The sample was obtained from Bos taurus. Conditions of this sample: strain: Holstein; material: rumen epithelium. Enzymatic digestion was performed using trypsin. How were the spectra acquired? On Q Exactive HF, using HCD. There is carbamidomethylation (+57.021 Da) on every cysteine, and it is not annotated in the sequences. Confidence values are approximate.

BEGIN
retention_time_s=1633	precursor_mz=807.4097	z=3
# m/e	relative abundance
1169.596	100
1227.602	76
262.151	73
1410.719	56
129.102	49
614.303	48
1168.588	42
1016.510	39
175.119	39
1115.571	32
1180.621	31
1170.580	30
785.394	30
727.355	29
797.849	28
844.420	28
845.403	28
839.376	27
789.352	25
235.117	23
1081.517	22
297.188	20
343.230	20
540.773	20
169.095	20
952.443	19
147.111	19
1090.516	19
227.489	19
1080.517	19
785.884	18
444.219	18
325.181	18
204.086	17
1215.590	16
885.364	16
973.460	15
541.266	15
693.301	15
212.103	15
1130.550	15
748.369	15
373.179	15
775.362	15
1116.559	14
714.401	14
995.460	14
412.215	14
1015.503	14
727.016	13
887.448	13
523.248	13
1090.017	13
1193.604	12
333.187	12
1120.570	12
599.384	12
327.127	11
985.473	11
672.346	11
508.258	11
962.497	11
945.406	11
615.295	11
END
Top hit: IKPHLM[Oxidation]SQELPDDWDKQPVK (90%)
PTMs: oxidation on M6
Formula: C108H170N28O33S
Monoisotopic mass: 2419.2206 Da
Precursor mass error: -5.5 ppm
Intensity explained: 30%
Backbone bonds with an ion: 9 of 19
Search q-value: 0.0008
Organism: Bos taurus
Precursor neutral mass: 2419.207 Da
Residues the ladder does not order: I1-K2, P3-E9, D13-W14, K16-Q17, P18-V19
Fragment matches:
mz,ion
129.102,y1-H2O
147.111,y1
325.181,internal QPV
343.230,y3
508.258,y8++
540.773,b9++
599.384,y5
614.303,y10++
714.401,y6
727.016,y18+++
727.355,y18+++ 13C
845.403,b14-NH3++
1015.503,y8
1081.517,y18-NH3++
1090.017,y18++
1090.516,y18++ 13C
1130.550,y9
1193.604,b10
1227.602,y10